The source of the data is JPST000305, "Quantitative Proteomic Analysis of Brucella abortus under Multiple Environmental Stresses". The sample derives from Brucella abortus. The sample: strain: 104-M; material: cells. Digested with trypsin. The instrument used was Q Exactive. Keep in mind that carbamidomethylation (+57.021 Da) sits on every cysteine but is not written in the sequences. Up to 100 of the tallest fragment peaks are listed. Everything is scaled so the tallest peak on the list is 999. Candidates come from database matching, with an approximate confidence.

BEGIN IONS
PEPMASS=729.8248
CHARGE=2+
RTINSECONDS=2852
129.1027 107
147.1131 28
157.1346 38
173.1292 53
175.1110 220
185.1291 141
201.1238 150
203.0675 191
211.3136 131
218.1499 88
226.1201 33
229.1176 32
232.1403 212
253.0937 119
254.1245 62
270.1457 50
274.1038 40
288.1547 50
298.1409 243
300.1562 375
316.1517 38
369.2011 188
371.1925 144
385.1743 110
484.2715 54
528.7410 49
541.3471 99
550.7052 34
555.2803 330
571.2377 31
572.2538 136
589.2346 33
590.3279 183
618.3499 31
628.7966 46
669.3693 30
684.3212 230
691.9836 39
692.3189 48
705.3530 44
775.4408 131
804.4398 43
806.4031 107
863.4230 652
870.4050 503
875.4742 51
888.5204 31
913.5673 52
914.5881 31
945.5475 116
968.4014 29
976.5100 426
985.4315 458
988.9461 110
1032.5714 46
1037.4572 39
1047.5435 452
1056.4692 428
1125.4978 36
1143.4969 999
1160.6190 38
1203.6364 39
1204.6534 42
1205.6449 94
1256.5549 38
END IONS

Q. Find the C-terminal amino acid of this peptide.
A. R, that is, arginine.

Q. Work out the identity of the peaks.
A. 232.14 y2, 369.20 y3, 555.28 y4, 684.32 y5, 870.41 y6, 985.43 y7, 1056.47 y8, 528.74 y8 2+, 1143.50 y9, 572.25 y9 2+, 628.80 y10 2+, 203.07 b2, 316.15 b3, 968.40 y7-NH3, 1125.50 y9-H2O, 298.14 b3-H2O, 385.17 b4-H2O, 571.24 b6-H2O, 288.15 a3, 173.13 internal SI-CO, 201.12 internal SI, 274.10 internal SAD

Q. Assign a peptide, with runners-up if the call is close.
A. DSISADWEWHGR
Posterior probability: 0.99
Also possible: none

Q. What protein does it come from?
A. GTPase Der (der, Q57EY6), residues 248 to 259.